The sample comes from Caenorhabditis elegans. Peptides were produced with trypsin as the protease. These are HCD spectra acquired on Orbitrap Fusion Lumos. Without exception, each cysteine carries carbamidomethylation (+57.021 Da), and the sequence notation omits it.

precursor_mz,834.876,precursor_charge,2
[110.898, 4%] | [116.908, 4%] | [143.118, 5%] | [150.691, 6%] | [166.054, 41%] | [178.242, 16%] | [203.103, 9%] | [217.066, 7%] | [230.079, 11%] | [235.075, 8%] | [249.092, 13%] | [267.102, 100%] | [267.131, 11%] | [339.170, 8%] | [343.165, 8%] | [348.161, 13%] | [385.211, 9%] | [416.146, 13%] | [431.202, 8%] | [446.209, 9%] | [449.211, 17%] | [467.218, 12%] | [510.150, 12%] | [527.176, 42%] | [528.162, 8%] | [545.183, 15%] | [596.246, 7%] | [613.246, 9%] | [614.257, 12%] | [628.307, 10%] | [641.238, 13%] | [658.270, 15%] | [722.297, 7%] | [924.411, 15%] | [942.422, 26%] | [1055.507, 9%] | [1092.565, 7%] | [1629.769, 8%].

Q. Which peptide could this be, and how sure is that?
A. EADNDIVNAIM[Oxidation]SLTM[Oxidation] - almost certain, 99%

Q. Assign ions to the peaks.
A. y1 at 166.054 | y2-CH4SO at 203.103 | int M[Oxidation]S-H2O at 217.066 | int DN at 230.079 | int M[Oxidation]S at 235.075 | y2-H2O at 249.092 | y2 at 267.102 | int NDI at 343.165 | int IM[Oxidation]S at 348.161 | int ADND at 416.146 | int NAIM[Oxidation] at 446.209 | y4-H2O at 449.211 | y4 at 467.218 | b5-H2O at 527.176 | b5-NH3 at 528.162 | b5 at 545.183 | y5-H2O at 596.246 | y5 at 614.257 | b6-NH3 at 641.238 | b6 at 658.270 | b9-H2O at 924.411 | b9 at 942.422 | b10 at 1055.507

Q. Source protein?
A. Nascent polypeptide-associated complex subunit alpha (icd-2, Q86S66), residues 181 to 195.

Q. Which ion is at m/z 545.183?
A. The peak at m/z 545.183 is b5: the first 5 residues (EADND), charge 1+.